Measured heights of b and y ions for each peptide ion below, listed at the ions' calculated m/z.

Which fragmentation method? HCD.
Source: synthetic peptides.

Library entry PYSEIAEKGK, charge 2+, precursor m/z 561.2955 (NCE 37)
(147.113, 0.15) [y1+]
(204.134, 0.42) [y2+]
(261.123, 0.53) [b2+]
(332.229, 0.63) [y3+]
(348.155, 0.20) [b3+]
(461.272, 0.32) [y4+]
(477.198, 0.24) [b4+]
(512.769, 0.04) [y9++]
(532.309, 0.51) [y5+]
(590.282, 0.06) [b5+]
(645.393, 0.37) [y6+]
(661.319, 0.04) [b6+]
(774.436, 0.20) [y7+]
(790.362, 0.01) [b7+]
(861.468, 1.00) [y8+]
(1024.531, 0.49) [y9+]

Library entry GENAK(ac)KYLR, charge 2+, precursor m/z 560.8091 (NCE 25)
(175.119, 0.20) [y1+]
(187.071, 0.13) [b2+]
(288.203, 0.12) [y2+]
(301.114, 0.13) [b3+]
(372.151, 0.11) [b4+]
(375.237, 0.03) [y5++]
(410.756, 0.12) [y6++]
(451.266, 0.32) [y3+]
(467.777, 1.00) [y7++]
(532.298, 0.10) [y8++]
(542.257, 0.18) [b5+]
(579.361, 0.35) [y4+]
(670.352, 0.03) [b6+]
(749.467, 0.27) [y5+]
(820.504, 0.16) [y6+]
(833.415, 0.06) [b7+]
(934.547, 0.16) [y7+]
(946.499, 0.10) [b8+]

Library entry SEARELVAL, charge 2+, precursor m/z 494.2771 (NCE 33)
(132.102, 0.75) [y1+]
(203.139, 0.70) [y2+]
(217.082, 0.08) [b2+]
(287.135, 0.02) [b5++]
(302.207, 0.01) [y3+]
(343.677, 0.07) [b6++]
(393.211, 0.02) [b7++]
(444.220, 0.06) [b4+]
(573.263, 0.19) [b5+]
(686.347, 0.79) [b6+]
(700.435, 0.02) [y6+]
(771.472, 0.13) [y7+]
(785.415, 1.00) [b7+]
(856.452, 0.47) [b8+]

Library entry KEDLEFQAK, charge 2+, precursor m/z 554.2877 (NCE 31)
(147.113, 0.35) [y1+]
(218.150, 0.37) [y2+]
(258.145, 0.13) [b2+]
(346.208, 0.14) [y3+]
(373.172, 0.16) [b3+]
(381.687, 0.05) [b6++]
(445.716, 0.01) [b7++]
(486.256, 0.05) [b4+]
(493.277, 0.40) [y4+]
(615.298, 0.23) [b5+]
(622.320, 0.29) [y5+]
(735.404, 0.36) [y6+]
(762.367, 0.19) [b6+]
(850.430, 0.84) [y7+]
(890.425, 0.14) [b7+]
(961.463, 0.22) [b8+]
(979.473, 1.00) [y8+]

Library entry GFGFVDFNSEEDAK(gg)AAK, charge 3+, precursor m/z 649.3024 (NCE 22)
(147.113, 0.03) [y1+]
(205.097, 0.25) [b2+]
(218.150, 0.03) [y2+]
(262.119, 0.15) [b3+]
(289.187, 0.05) [y3+]
(409.187, 0.08) [b4+]
(508.255, 0.05) [b5+]
(531.325, 0.03) [y4+]
(531.757, 0.02) [y9++]
(588.778, 0.04) [y10++]
(602.362, 0.03) [y5+]
(623.282, 0.01) [b6+]
(662.312, 0.09) [y11++]
(717.389, 0.05) [y6+]
(719.826, 0.33) [y12++]
(769.360, 0.61) [y13++]
(770.351, 0.04) [b7+]
(842.894, 0.18) [y14++]
(846.432, 0.07) [y7+]
(871.405, 1.00) [y15++]
(975.474, 0.04) [y8+]
(1062.506, 0.05) [y9+]
(1176.549, 0.04) [y10+]
(1323.618, 0.01) [y11+]
(1438.645, 0.02) [y12+]

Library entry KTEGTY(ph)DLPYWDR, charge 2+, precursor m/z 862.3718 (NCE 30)
(175.119, 0.33) [y1+]
(230.150, 0.14) [b2+]
(290.146, 0.07) [y2+]
(359.193, 0.17) [b3+]
(476.225, 0.05) [y3+]
(639.289, 0.07) [y4+]
(736.341, 1.00) [y5+]
(849.425, 0.61) [y6+]
(875.318, 0.29) [b7+]
(964.452, 0.14) [y7+]
(988.402, 0.15) [b8+]
(1207.482, 0.14) [y8+]
(1308.530, 0.16) [y9+]
(1365.551, 0.53) [y10+]
(1494.594, 0.06) [y11+]
(1595.641, 0.21) [y12+]

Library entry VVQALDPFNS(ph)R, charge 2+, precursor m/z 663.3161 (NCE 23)
(199.144, 0.25) [b2+]
(327.203, 0.46) [b3+]
(350.644, 0.03) [y5++]
(398.240, 0.49) [b4+]
(408.158, 0.03) [y6++]
(456.160, 0.03) [y3+]
(511.324, 0.38) [b5+]
(564.248, 0.82) [y9++]
(603.229, 0.07) [y4+]
(613.782, 0.21) [y10++]
(626.351, 0.31) [b6+]
(700.281, 1.00) [y5+]
(815.308, 0.78) [y6+]
(928.392, 0.47) [y7+]
(999.430, 0.56) [y8+]
(1127.488, 0.09) [y9+]

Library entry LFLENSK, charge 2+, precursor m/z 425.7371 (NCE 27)
(147.113, 0.01) [y1+]
(234.145, 0.04) [y2+]
(261.160, 0.19) [b2+]
(295.661, 0.01) [y5++]
(348.188, 0.13) [y3+]
(369.195, 0.03) [y6++]
(477.230, 0.16) [y4+]
(590.314, 1.00) [y5+]
(737.383, 0.42) [y6+]

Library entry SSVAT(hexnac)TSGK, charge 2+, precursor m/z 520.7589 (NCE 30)
(147.113, 0.13) [y1+]
(175.071, 0.57) [b2+]
(274.140, 0.55) [b3+]
(291.166, 0.86) [y3+]
(345.177, 0.19) [b4+]
(392.214, 1.00) [y4+]
(696.341, 0.17) [y5+]
(767.378, 0.82) [y6+]

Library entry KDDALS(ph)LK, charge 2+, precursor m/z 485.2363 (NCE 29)
(147.113, 1.00) [y1+]
(244.129, 0.20) [b2+]
(260.197, 0.57) [y2+]
(359.156, 0.14) [b3+]
(543.277, 0.10) [b5+]
(841.370, 0.18) [y7+]

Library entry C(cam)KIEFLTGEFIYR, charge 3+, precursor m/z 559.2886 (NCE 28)
(175.119, 0.10) [y1+]
(289.133, 0.06) [b2+]
(299.671, 0.10) [y4++]
(338.182, 0.30) [y2+]
(339.668, 0.07) [b5++]
(364.192, 0.01) [y5++]
(392.703, 0.02) [y6++]
(396.210, 0.07) [b6++]
(402.217, 0.06) [b3+]
(443.227, 0.14) [y7++]
(446.733, 0.18) [b7++]
(451.266, 0.37) [y3+]
(475.244, 0.05) [b8++]
(499.769, 0.02) [y8++]
(531.260, 0.15) [b4+]
(539.766, 0.05) [b9++]
(598.335, 0.83) [y4+]
(678.328, 0.58) [b5+]
(727.377, 0.34) [y5+]
(784.399, 1.00) [y6+]
(791.412, 0.40) [b6+]
(885.446, 0.80) [y7+]
(892.460, 0.07) [b7+]
(949.481, 0.06) [b8+]
(998.531, 0.03) [y8+]
(1078.524, 0.08) [b9+]
(1225.592, 0.02) [b10+]

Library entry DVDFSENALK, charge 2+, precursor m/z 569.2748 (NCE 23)
(147.113, 0.05) [y1+]
(215.103, 0.49) [b2+]
(260.197, 0.03) [y2+]
(330.130, 0.30) [b3+]
(331.234, 0.02) [y3+]
(404.714, 0.01) [y7++]
(445.277, 0.03) [y4+]
(462.227, 0.04) [y8++]
(477.198, 0.05) [b4+]
(511.761, 0.01) [y9++]
(564.230, 0.02) [b5+]
(574.320, 0.07) [y5+]
(661.352, 0.35) [y6+]
(808.420, 0.27) [y7+]
(878.353, 0.02) [b8+]
(923.447, 1.00) [y8+]
(991.437, 0.01) [b9+]

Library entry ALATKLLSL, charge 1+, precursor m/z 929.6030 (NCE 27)
(185.128, 0.06) [b2+]
(256.166, 0.08) [b3+]
(357.213, 0.27) [b4+]
(485.308, 0.27) [b5+]
(573.397, 0.16) [y5+]
(598.392, 0.93) [b6+]
(674.445, 0.12) [y6+]
(711.476, 1.00) [b7+]
(798.508, 0.31) [b8+]

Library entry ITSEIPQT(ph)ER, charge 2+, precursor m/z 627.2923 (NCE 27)
(175.119, 0.04) [y1+]
(215.139, 0.18) [b2+]
(302.171, 0.02) [b3+]
(304.162, 0.09) [y2+]
(355.647, 0.04) [y5++]
(412.189, 0.03) [y6++]
(431.214, 0.35) [b4+]
(520.226, 0.03) [y8++]
(544.298, 0.08) [b5+]
(570.750, 0.02) [y9++]
(710.287, 1.00) [y5+]
(823.371, 0.13) [y6+]
(952.414, 0.05) [y7+]
(1039.446, 0.31) [y8+]
(1140.493, 0.09) [y9+]